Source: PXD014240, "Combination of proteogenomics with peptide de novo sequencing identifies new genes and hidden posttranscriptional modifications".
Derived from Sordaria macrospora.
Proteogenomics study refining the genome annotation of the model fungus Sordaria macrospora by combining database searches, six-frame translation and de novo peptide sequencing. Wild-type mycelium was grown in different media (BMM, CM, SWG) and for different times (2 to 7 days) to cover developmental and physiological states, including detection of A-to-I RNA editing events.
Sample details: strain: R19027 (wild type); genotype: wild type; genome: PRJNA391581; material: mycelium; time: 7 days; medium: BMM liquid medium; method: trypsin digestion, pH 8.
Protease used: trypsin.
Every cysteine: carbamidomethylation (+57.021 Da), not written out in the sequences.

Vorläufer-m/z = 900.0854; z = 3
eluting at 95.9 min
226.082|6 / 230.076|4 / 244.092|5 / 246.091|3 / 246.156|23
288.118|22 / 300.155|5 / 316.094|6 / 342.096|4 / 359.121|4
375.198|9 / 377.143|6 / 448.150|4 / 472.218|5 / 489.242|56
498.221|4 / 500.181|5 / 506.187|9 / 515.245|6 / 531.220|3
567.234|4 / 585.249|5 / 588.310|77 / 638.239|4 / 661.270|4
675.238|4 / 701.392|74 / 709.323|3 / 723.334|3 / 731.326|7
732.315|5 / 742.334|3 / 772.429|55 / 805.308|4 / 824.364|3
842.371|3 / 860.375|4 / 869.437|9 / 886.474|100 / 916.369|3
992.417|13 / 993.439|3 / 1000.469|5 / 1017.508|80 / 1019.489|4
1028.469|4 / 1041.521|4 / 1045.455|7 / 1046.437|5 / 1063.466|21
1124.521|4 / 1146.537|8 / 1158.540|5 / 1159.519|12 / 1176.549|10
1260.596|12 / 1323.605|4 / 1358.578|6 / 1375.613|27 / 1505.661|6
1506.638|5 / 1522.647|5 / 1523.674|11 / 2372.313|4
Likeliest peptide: TGELNSFQDALFDNEMNALVNEAR
Est. probability: 99%
Modifications: none; Formula: C114H176N32O42S; Theoretical neutral mass: 2697.2341 Da; Precursor error: +0.1 ppm; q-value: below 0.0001; Protein's organism: Sordaria macrospora; Residues whose order the peaks leave open: T1-E3, L4-N5, S6-D9, N14-E15, A23-R24
Peak annotations:
226.082|6 "n/a" / 230.076|4 "int DN" / 244.092|5 "int QD" / 246.091|3 "int MN" / 246.156|23 "y2+"
288.118|22 "b3+" / 300.155|5 "int GEL" / 316.094|6 "n/a" / 342.096|4 "n/a" / 359.121|4 "int DNE"
375.198|9 "y3+" / 377.143|6 "int FDN" / 448.150|4 "n/a" / 472.218|5 "y4-NH3+" / 489.242|56 "y4+"
498.221|4 "b5-NH3+" / 500.181|5 "n/a" / 506.187|9 "int FDNE" / 515.245|6 "b5+" / 531.220|3 "n/a"
567.234|4 "n/a" / 585.249|5 "b6-NH3+" / 588.310|77 "y5+" / 638.239|4 "n/a" / 661.270|4 "n/a"
675.238|4 "n/a" / 701.392|74 "y6+" / 709.323|3 "n/a" / 723.334|3 "n/a" / 731.326|7 "b7-H2O+"
732.315|5 "b7-NH3+" / 742.334|3 "n/a" / 772.429|55 "y7+" / 805.308|4 "n/a" / 824.364|3 "n/a"
842.371|3 "n/a" / 860.375|4 "b8-NH3+" / 869.437|9 "y8-NH3+" / 886.474|100 "y8+" / 916.369|3 "n/a"
992.417|13 "b9+" / 993.439|3 "n/a" / 1000.469|5 "n/a" / 1017.508|80 "y9+" / 1019.489|4 "n/a"
1028.469|4 "n/a" / 1041.521|4 "n/a" / 1045.455|7 "b10-H2O+" / 1046.437|5 "b10-NH3+" / 1063.466|21 "b10+"
1124.521|4 "n/a" / 1146.537|8 "n/a" / 1158.540|5 "b11-H2O+" / 1159.519|12 "b11-NH3+" / 1176.549|10 "b11+"
1260.596|12 "y11+" / 1323.605|4 "b12+" / 1358.578|6 "n/a" / 1375.613|27 "y12+" / 1505.661|6 "y13-NH3+"
1506.638|5 "n/a" / 1522.647|5 "n/a" / 1523.674|11 "n/a" / 2372.313|4 "n/a"